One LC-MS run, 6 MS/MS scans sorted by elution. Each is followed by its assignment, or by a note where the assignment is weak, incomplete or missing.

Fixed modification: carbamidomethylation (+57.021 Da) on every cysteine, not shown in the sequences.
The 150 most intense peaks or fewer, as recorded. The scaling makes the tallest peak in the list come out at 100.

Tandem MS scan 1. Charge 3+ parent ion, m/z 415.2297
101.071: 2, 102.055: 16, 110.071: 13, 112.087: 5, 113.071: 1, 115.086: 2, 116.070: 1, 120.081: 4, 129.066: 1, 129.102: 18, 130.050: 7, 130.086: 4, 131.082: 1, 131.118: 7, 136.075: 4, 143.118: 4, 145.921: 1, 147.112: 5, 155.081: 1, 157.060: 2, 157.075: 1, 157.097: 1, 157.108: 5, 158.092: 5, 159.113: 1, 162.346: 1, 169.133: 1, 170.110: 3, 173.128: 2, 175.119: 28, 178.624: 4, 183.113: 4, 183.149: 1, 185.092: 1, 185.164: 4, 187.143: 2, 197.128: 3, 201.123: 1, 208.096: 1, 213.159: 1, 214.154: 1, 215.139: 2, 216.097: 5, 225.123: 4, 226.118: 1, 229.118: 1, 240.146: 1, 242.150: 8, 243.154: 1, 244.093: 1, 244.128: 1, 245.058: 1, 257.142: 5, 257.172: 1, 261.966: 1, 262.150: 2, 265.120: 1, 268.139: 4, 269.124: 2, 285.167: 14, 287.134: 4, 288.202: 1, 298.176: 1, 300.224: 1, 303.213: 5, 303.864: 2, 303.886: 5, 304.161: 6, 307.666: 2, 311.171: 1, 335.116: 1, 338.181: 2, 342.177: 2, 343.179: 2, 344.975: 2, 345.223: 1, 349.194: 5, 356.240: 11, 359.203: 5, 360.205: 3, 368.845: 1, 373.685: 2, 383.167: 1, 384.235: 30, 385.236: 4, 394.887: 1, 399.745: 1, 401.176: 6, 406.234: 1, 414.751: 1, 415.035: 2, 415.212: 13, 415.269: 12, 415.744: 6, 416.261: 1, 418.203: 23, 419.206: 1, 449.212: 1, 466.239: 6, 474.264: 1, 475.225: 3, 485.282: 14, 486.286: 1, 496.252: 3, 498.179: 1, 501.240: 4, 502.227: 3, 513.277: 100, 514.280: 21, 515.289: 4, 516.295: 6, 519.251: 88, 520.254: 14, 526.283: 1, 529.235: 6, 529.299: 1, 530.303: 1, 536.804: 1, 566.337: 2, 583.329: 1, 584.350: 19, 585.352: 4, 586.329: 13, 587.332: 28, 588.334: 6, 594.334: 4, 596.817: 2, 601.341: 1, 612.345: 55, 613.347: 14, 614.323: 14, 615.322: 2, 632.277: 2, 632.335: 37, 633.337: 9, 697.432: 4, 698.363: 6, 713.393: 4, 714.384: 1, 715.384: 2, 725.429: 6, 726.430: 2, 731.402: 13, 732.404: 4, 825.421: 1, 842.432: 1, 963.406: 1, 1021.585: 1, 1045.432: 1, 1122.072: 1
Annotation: Q immonium 101.07, E immonium 102.06, R-NH3 immonium 112.09, y1-H2O+ 157.11, y1-NH3+ 158.09, y1+ 175.12, int VL-CO 185.16, int LT-CO 187.14, int LT-H2O 197.13, int VE-CO 201.12, int VL 213.16, int LT 215.14, int TN 216.10, int VE 229.12, int NQ(deam) 244.09, b4++ 257.14, a2+ 257.17, b2-NH3+ 268.14, b2+ 285.17, y2-NH3+ 287.13, y2+ 304.16, y5-H2O++ 307.67, a3+ 356.24, b3+ 384.24, b3+ M+1 385.24, y3-NH3+ 401.18, y3+ 418.20, y3+ M+1 419.21, a4+ 485.28, a4+ M+1 486.29, b4-NH3+ 496.25, y4-H2O+ 501.24, y4-NH3+ 502.23, b4+ 513.28, b4+ M+1 514.28, y4+ 519.25, y4+ M+1 520.25, b9-H2O++ 526.28, a5+ 584.35, a5+ M+1 585.35, b5-H2O+ 594.33, b5+ 612.35, b5+ M+1 613.35, y5-H2O+ 614.32, y5-H2O+ M+1 615.32, y5+ 632.34, y5+ M+1 633.34, a6+ 697.43, y6-H2O+ 713.39, y6-NH3+ 714.38, b6+ 725.43, b6+ M+1 726.43, y6+ 731.40, y6+ M+1 732.40, y7-H2O+ 842.43
Best candidate: RQVEVLTNQ(deam)R (confident)

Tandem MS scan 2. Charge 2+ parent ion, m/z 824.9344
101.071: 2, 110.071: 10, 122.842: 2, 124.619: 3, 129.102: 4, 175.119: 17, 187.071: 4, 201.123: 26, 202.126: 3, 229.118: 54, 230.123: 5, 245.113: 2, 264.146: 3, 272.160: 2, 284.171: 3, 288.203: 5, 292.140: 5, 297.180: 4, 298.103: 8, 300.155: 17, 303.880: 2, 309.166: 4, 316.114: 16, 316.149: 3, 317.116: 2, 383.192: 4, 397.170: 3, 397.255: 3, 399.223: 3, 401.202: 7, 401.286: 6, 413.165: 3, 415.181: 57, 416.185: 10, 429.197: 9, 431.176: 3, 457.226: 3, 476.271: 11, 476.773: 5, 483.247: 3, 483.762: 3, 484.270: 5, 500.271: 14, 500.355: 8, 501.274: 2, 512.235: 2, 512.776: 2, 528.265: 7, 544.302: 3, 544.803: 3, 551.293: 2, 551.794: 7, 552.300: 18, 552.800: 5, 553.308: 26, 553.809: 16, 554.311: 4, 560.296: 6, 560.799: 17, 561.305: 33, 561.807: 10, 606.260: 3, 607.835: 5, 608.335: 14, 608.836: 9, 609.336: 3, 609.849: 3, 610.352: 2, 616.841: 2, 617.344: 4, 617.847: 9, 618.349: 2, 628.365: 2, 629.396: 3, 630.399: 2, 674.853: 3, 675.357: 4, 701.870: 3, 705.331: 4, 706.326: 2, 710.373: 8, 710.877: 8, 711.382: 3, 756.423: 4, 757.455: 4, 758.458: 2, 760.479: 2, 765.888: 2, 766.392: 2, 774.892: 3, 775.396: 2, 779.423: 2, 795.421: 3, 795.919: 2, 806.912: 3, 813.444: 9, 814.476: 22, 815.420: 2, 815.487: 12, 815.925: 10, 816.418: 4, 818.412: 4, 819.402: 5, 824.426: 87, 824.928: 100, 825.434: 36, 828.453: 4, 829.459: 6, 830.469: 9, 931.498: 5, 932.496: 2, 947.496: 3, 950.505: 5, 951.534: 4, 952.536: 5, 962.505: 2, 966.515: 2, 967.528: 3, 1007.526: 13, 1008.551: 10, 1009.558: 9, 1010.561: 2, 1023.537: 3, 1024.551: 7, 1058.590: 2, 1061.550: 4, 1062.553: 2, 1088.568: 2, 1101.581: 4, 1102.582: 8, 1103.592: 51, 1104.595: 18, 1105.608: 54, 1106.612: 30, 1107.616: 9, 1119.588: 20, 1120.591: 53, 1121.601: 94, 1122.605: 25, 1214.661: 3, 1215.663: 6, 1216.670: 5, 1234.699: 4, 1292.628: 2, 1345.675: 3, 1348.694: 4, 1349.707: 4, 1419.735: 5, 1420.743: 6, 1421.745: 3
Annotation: no ion series assigned
Best candidate: no peptide assigned

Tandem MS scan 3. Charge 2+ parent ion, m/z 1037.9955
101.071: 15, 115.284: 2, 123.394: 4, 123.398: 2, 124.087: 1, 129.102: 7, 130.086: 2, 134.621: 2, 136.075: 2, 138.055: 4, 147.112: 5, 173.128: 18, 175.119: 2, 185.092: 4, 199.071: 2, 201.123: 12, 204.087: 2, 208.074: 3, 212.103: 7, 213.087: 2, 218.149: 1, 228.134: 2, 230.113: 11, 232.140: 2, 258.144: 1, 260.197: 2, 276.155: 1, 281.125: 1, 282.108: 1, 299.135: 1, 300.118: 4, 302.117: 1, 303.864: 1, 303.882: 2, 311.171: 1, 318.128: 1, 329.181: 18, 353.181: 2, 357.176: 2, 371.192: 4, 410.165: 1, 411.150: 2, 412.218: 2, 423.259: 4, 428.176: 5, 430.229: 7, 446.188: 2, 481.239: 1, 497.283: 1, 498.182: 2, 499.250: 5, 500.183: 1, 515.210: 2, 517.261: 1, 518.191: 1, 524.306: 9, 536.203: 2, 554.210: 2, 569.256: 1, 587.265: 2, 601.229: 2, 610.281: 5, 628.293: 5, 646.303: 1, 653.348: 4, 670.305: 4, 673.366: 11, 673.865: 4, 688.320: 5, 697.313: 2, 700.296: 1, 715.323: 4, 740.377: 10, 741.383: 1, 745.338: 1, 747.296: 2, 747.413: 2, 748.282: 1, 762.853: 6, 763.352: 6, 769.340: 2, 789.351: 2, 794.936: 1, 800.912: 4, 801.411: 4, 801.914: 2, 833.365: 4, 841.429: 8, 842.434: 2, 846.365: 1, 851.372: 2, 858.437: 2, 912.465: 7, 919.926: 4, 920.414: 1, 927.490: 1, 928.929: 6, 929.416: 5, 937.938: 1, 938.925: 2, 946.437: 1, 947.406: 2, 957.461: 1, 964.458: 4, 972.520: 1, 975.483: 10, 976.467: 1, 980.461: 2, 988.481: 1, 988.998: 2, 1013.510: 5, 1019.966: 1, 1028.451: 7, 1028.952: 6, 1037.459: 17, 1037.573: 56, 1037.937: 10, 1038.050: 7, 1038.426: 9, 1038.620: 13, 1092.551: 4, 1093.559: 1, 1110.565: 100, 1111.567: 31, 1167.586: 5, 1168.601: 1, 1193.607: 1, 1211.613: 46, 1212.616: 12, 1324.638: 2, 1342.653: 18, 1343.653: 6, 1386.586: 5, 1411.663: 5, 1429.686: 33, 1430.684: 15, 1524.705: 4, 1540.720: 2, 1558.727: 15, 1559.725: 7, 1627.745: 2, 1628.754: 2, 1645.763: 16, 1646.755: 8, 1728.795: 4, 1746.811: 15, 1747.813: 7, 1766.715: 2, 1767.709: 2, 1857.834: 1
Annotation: Q immonium 101.07, y1-H2O+ 129.10, y1-NH3+ 130.09, Y immonium 136.08, y1+ 147.11, a2+ 173.13, b2+ 201.12, int QT-H2O 212.10, int VQ 228.13, int QT 230.11, y2+ 260.20, int TSE-H2O 300.12, b3-H2O+ 311.17, int TSE 318.13, b3+ 329.18, int TPTA 371.19, b4-H2O+ 412.22, y3+ 423.26, b4+ 430.23, int QTSE 446.19, b5-H2O+ 499.25, b5+ 517.26, y4+ 524.31, int PTATSE 587.27, b6-H2O+ 628.29, b6+ 646.30, y5+ 653.35, b7-H2O+ 715.32, y6+ 740.38, y6+ M+1 741.38, y7+ 841.43, y7+ M+1 842.43, b8-H2O+ 846.37, y8+ 912.47, y17-H2O++ 928.93, y17-NH3++ 929.42, y17++ 937.94, b9-H2O+ 947.41, y9+ 1013.51, y10-H2O+ 1092.55, y10-H2O+ M+1 1093.56, y10+ 1110.57, y10+ M+1 1111.57, y11-H2O+ 1193.61, y11+ 1211.61, y11+ M+1 1212.62, y12-H2O+ 1324.64, y12+ 1342.65, y12+ M+1 1343.65, y13-H2O+ 1411.66, y13+ 1429.69, y13+ M+1 1430.68, y14-H2O+ 1540.72, y14+ 1558.73, y14+ M+1 1559.73, y15-H2O+ 1627.75, y15-H2O+ M+1 1628.75, y15+ 1645.76, y15+ M+1 1646.76, y16-H2O+ 1728.80, y16+ 1746.81, y16+ M+1 1747.81, y17-NH3+ 1857.83
Best candidate: TVQTSESMTPTATSETYLK (confident)

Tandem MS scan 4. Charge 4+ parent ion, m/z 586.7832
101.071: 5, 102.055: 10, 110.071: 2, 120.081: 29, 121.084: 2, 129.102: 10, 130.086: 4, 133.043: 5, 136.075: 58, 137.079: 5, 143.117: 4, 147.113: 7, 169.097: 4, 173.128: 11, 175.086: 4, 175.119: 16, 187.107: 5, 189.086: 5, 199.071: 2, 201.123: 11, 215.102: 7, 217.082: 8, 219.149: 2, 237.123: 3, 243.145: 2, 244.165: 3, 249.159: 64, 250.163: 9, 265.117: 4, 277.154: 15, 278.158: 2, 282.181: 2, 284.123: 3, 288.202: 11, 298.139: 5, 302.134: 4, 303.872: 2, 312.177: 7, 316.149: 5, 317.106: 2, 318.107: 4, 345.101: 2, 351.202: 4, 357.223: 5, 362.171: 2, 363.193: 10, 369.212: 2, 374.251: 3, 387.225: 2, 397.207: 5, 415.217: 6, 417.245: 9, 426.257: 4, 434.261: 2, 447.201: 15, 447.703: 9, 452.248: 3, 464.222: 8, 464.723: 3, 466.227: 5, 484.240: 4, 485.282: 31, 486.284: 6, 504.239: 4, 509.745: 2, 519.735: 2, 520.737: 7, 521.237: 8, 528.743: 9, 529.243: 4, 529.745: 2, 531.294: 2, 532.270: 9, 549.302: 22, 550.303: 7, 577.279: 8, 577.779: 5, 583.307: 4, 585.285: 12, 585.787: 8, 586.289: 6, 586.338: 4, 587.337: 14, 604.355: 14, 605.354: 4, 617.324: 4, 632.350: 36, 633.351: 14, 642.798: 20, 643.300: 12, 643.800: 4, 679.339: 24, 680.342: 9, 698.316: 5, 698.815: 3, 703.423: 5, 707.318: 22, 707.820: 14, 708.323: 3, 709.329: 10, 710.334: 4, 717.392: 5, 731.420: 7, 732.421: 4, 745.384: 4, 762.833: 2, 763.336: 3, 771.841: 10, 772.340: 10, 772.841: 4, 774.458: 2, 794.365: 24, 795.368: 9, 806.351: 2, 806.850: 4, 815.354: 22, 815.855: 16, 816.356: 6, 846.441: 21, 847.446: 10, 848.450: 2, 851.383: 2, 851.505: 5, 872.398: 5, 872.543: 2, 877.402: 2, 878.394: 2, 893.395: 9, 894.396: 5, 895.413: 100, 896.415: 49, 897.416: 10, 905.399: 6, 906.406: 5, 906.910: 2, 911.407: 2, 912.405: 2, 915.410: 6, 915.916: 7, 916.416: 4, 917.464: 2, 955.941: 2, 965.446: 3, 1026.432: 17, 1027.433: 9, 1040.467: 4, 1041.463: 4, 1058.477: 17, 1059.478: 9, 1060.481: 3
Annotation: Q immonium 101.07, E immonium 102.06, H immonium 110.07, y1+ 175.12, a2+ 187.11, b2+ 215.10, b3-H2O+ 284.12, b3+ 302.13, y2+ 312.18, y5++ 363.19, a4+ 387.23, b4-H2O+ 397.21, b4+ 415.22, y7++ 464.22, y7++ M+1 464.72, y8-H2O++ 519.74, y8++ 528.74, y8++ M+1 529.24, y8++ M+2 529.75, b6-H2O+ 583.31, y10++ 642.80, y10++ M+1 643.30, y10++ M+2 643.80, y11-H2O++ 698.32, y11-H2O++ M+1 698.82, y11++ 707.32, y11++ M+1 707.82, y11++ M+2 708.32, y12-H2O++ 762.83, y12-H2O++ M+1 763.34, y12++ 771.84, y12++ M+1 772.34, y12++ M+2 772.84, y13-H2O++ 806.35, y13-NH3++ 806.85, y13++ 815.35, y13++ M+1 815.86, y13++ M+2 816.36, y15++ 915.41, y15++ M+1 915.92, y15++ M+2 916.42, y16-H2O++ 955.94
Best candidate: VDSLVSLSEEDLESDQREHR at M+1 (confident)

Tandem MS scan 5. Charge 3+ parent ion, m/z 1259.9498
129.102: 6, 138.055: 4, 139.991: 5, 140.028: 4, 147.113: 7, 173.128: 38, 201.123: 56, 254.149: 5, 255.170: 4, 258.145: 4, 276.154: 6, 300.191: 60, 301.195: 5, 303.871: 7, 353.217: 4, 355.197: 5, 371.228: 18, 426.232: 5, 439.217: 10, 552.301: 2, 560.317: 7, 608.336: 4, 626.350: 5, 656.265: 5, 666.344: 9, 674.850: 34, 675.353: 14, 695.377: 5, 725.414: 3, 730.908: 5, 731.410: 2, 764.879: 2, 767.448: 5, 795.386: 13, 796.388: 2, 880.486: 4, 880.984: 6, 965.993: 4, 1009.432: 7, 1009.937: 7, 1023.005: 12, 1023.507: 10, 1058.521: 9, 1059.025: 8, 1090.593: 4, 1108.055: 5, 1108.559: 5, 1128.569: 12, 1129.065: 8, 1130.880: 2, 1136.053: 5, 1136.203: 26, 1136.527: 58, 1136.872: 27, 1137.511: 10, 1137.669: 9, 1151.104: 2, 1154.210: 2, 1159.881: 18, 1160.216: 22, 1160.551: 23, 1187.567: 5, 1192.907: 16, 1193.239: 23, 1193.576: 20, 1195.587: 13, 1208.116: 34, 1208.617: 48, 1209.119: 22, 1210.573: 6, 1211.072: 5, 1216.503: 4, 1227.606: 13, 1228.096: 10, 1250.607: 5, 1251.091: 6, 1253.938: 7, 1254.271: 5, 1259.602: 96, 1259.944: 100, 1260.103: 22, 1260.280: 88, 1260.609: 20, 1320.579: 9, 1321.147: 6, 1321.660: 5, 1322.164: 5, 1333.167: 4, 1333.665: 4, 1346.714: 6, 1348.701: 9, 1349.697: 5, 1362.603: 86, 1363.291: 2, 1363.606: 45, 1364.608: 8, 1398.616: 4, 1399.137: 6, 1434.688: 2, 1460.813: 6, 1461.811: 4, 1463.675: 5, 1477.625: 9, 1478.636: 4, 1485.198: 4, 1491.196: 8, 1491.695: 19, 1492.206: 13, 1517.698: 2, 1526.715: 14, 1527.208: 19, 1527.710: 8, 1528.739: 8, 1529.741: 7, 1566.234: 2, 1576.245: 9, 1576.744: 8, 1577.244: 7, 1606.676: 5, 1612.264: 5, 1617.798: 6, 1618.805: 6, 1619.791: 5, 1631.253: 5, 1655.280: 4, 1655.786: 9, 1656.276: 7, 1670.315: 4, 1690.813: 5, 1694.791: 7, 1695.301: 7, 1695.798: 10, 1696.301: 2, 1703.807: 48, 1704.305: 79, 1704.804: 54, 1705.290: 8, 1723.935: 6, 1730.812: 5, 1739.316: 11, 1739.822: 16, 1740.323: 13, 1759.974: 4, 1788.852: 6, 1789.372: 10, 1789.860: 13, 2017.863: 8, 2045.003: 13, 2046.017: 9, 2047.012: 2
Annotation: y1-H2O+ 129.10, y1+ 147.11, a2+ 173.13, b2+ 201.12, y2-H2O+ 258.15, y2+ 276.15, b3+ 300.19, b3+ M+1 301.20, b4-H2O+ 353.22, int VAPS 355.20, b4+ 371.23, int PSAVA 426.23, y3+ 439.22, y4+ 552.30, b7-H2O+ 608.34, b7+ 626.35, int PWQED 656.27, y5+ 666.34, b8+ 725.41, b15++ 730.91, b15++ M+1 731.41, y6+ 795.39, y6+ M+1 796.39, b18++ 880.49, b18++ M+1 880.98, y16++ 1009.43, y16++ M+1 1009.94, b12+ 1137.67, y31+++ 1159.88, y31+++ M+1 1160.22, y31+++ M+2 1160.55, y32+++ 1192.91, y32+++ M+1 1193.24, y32+++ M+2 1193.58, b23++ 1208.12, b23++ M+1 1208.62, b23++ M+2 1209.12, prec-NH3+++ 1253.94, prec-NH3+++ M+1 1254.27, y22++ 1320.58, y11+ 1362.60, y11+ M+1 1363.61, y11+ M+2 1364.61, y23++ 1398.62, b15+ 1460.81, b15+ M+1 1461.81, y12+ 1477.63, y12+ M+1 1478.64, y25++ 1491.20, y25++ M+1 1491.70, y25++ M+2 1492.21, y26-H2O++ 1517.70, y26++ 1526.72, y26++ M+1 1527.21, y26++ M+2 1527.71, y27++ 1576.25, y27++ M+1 1576.74, y27++ M+2 1577.24, y13+ 1606.68, y29++ 1655.28, y29++ M+1 1655.79, y29++ M+2 1656.28, y30-H2O++ 1694.79, y30-H2O++ M+1 1695.30, y30-H2O++ M+2 1695.80, y30-H2O++ M+3 1696.30, y30++ 1703.81, y30++ M+1 1704.31, y30++ M+2 1704.80, y31-NH3++ 1730.81, y31++ 1739.32, y31++ M+1 1739.82, y31++ M+2 1740.32, b18+ 1759.97, y32++ 1788.85, y16+ 2017.86
Best candidate: TVVAPSAVAGKRPPEPTTPWQEDPEPEDENLYEK at M+1 (confident)

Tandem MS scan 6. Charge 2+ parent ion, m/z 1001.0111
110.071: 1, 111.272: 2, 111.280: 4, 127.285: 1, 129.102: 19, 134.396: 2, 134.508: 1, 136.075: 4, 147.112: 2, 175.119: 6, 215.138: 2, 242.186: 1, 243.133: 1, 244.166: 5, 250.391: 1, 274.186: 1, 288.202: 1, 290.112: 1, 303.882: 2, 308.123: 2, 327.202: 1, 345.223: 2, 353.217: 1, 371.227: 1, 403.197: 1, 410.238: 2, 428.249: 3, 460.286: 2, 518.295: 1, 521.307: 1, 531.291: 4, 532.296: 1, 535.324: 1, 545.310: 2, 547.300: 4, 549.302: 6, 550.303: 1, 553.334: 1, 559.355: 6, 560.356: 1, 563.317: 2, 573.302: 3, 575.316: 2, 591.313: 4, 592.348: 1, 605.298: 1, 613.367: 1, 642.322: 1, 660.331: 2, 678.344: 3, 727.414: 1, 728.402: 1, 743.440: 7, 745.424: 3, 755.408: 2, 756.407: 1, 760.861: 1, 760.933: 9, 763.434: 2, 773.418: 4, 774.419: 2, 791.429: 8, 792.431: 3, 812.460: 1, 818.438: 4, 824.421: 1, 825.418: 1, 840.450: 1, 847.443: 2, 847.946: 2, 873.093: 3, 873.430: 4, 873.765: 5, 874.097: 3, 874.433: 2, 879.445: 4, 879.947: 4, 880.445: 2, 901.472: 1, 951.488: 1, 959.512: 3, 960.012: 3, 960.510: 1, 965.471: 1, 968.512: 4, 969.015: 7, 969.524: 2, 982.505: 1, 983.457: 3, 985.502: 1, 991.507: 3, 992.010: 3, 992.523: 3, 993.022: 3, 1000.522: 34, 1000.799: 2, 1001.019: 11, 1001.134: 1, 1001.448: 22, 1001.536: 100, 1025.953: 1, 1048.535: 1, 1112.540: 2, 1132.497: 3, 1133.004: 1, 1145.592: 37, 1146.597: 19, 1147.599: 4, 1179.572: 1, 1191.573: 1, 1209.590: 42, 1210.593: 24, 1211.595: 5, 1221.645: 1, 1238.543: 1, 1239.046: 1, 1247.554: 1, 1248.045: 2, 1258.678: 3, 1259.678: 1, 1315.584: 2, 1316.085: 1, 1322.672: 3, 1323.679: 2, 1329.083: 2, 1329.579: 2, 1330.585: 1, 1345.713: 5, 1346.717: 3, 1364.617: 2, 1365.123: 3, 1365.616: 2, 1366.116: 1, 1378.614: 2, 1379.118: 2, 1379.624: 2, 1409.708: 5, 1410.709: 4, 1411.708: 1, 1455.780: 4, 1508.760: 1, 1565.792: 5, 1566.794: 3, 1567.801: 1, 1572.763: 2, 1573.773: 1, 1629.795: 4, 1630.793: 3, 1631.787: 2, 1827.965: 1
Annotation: Y immonium 136.08, y1+ 175.12, a2+ 215.14, b2+ 243.13, y2+ 274.19, int GYS-H2O 290.11, int GYS 308.12, b3-H2O+ 353.22, b3+ 371.23, b4-H2O+ 410.24, b4+ 428.25, y4+ 460.29, y5+ 559.36, y5+ M+1 560.36, a5+ 563.32, b5-H2O+ 573.30, b5+ 591.31, y11++ 605.30, b6-H2O+ 660.33, b6+ 678.34, a7+ 763.43, b7-H2O+ 773.42, b7-H2O+ M+1 774.42, b7+ 791.43, b7+ M+1 792.43, y8+ 818.44, y16-CH4SO++ 847.44, y16-CH4SO++ M+1 847.95, y16++ 879.45, y16++ M+1 879.95, y16++ M+2 880.45, y9-CH4SO+ 901.47, y9+ 965.47, prec-CH4SO++ 968.51, prec-CH4SO++ M+1 969.02, prec-CH4SO++ M+2 969.52, prec-H2O++ 991.51, prec-H2O++ M+1 992.01, y10-CH4SO+ 1048.54, y10+ 1112.54, y11-CH4SO+ 1145.59, y11-CH4SO+ M+1 1146.60, y11-CH4SO+ M+2 1147.60, y11-H2O+ 1191.57, y11+ 1209.59, y11+ M+1 1210.59, y11+ M+2 1211.60, y12-CH4SO+ 1258.68, y12-CH4SO+ M+1 1259.68, y12+ 1322.67, y12+ M+1 1323.68, y13-CH4SO+ 1345.71, y13-CH4SO+ M+1 1346.72, y13+ 1409.71, y13+ M+1 1410.71, y13+ M+2 1411.71, y15-CH4SO+ 1565.79, y15-CH4SO+ M+1 1566.79, y15-CH4SO+ M+2 1567.80, y14+ 1572.76, y14+ M+1 1573.77, y15+ 1629.80, y15+ M+1 1630.79, y15+ M+2 1631.79
Best candidate: ELKGYSIPFM(ox)GSDVSVVR at M+1 (confident)

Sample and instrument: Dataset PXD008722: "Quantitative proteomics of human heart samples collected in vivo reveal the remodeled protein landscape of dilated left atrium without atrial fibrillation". This sample is of Homo sapiens origin. Sample details: material: right atrium biopsy; clinical group: mitral valve regurgitation; fraction: 1. Digestion was done with trypsin. Instrument used: Q Exactive. Fragmentation used: HCD.